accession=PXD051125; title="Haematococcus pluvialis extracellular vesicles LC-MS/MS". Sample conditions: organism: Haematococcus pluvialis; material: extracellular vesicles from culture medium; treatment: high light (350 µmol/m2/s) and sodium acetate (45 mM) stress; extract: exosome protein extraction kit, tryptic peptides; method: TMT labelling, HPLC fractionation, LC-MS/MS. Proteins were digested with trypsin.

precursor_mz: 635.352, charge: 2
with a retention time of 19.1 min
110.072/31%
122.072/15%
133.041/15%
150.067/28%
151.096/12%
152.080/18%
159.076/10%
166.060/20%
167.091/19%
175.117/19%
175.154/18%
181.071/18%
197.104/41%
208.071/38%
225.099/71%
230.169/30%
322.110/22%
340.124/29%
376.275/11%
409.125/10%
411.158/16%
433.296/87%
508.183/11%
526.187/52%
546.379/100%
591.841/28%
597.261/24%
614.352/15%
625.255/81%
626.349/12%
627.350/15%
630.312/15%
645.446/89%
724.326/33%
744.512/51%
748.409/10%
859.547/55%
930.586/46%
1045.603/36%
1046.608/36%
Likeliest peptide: SHDADVVLGK[TMT6plex] (high)
Molecular formula: C52[13C]4H93N14[15N]O18; Theoretical neutral mass: 1268.6928 Da; Measured neutral mass: 1268.689 Da
Fragment annotation: Imm-H = 110.072, a2 = 197.104, b2 = 225.099, tag ion = 230.169, b3-H2O = 322.110, b3 = 340.124, y1 = 376.275, b4 = 411.158, y2 = 433.296, b5-H2O = 508.183, b5 = 526.187, y3 = 546.379, y9(2+) = 591.841, a6 = 597.261, b6 = 625.255, parent-H2O(2+) = 626.349, y4 = 645.446, b7 = 724.326, y5 = 744.512, y6 = 859.547, y7 = 930.586, y8 = 1045.603, y8 isotope = 1046.608